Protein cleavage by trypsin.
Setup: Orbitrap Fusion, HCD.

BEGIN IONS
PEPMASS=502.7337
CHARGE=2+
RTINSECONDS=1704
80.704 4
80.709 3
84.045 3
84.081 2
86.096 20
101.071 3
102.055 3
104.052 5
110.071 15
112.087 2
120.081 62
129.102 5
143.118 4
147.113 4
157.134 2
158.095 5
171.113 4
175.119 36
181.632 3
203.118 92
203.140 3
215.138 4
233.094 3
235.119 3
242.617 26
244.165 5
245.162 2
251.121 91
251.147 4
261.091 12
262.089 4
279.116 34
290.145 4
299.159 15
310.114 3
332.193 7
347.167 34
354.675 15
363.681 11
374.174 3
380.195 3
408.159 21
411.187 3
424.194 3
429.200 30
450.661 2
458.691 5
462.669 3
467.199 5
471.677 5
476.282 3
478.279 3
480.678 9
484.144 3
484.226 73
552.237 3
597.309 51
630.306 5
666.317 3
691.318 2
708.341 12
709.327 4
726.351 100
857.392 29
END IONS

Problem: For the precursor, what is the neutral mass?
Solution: Computed: 1003.453 Da. Method: (m/z − 1.00728) × 2.

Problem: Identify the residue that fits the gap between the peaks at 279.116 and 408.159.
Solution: The residue mass of glutamate (E) is 129.043, which matches the gap of 129.043.

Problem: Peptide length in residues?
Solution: 8 residues.

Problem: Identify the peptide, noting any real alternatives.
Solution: FMELHGDR (secure)

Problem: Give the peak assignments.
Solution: 726.351: y6; 251.121: a2; 484.226: y4; 120.081: imm(F); 597.309: y5; 175.119: y1; 347.167: y3; 279.116: b2; 429.200: y7^2+; 857.392: y7; 242.617: y4^2+; 408.159: b3; 86.096: imm(L/I); 110.071: imm(H); 354.675: y6-H2O^2+; 299.159: y5^2+; 261.091: int. ME; 708.341: y6-H2O; 363.681: y6^2+; 467.199: y4-NH3; 104.052: imm(M); 290.145: y2; 709.327: y6-NH3; 380.195: int. ELH; 84.045: imm(E-H2O); 102.055: imm(E); 374.174: int. MEL; 233.094: int. ME-CO; 310.114: int. HGD; 112.087: imm(R-NH3)